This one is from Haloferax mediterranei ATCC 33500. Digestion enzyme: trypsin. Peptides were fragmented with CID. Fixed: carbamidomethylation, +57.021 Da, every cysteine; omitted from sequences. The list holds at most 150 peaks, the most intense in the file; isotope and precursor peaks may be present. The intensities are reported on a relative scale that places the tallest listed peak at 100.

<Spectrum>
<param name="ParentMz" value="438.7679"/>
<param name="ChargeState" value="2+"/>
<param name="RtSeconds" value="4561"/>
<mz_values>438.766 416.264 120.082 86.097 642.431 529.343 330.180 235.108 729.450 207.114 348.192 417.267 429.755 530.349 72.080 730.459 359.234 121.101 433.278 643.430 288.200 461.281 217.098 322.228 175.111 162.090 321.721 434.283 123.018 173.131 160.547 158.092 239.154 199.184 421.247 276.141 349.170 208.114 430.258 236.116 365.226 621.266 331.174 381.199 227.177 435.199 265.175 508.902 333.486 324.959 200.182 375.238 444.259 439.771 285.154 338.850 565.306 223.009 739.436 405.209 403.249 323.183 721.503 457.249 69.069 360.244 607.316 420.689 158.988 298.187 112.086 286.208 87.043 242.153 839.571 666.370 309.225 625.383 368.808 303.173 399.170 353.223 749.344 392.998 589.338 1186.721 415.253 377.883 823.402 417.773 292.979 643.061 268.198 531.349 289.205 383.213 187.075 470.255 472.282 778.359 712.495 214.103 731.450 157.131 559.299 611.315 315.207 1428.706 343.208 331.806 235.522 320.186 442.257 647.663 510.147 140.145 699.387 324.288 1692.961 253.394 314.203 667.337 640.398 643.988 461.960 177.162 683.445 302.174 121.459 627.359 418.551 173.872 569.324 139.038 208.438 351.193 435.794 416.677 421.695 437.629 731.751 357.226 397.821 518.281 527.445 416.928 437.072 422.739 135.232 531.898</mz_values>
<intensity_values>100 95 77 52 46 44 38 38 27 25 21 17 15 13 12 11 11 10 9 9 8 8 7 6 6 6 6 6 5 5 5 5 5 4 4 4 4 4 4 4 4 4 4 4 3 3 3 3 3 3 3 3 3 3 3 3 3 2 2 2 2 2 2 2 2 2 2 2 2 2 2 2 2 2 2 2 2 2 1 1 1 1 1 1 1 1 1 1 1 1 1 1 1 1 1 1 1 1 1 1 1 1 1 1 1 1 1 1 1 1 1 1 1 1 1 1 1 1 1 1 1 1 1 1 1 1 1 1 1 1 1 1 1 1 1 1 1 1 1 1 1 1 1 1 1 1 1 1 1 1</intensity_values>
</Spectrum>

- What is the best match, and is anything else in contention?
  FSLIGALR
ID confidence: 0.99

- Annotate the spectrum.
  y2 = 288.200, y3 = 359.234, y4 = 416.264, y5 = 529.343, y5(2+) = 265.175, y6 = 642.431, y6(2+) = 321.721, y7 = 729.450, b2 = 235.108, b3 = 348.192, b4 = 461.281, b6 = 589.338, y1-NH3 = 158.092, b2-H2O = 217.098, b3-H2O = 330.180, a2 = 207.114, a4 = 433.278, parent-H2O(2+) = 429.755, parent(2+) = 438.766, internal LI = 227.177, Imm-L/I = 86.097, Imm-R-NH3 = 112.086, Imm-F = 120.082, y2 iso1 = 289.205, y4 iso1 = 417.267, parent-H2O(2+) iso1 = 430.258, a4 iso1 = 434.283, y5 iso1 = 530.349, y5 iso2 = 531.349, y6 iso1 = 643.430, y7 iso1 = 730.459

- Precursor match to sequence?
  Using the theoretical m/z of 438.7687, one obtains an error of -1.9 ppm.

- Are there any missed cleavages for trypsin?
  No site was missed.

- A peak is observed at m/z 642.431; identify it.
  For m/z 642.431, the assignment is y6: the last 6 residues (LIGALR), charge 1+.

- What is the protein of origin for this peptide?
  NADH dehydrogenase (nuoH, I3R387), residues 155 to 162.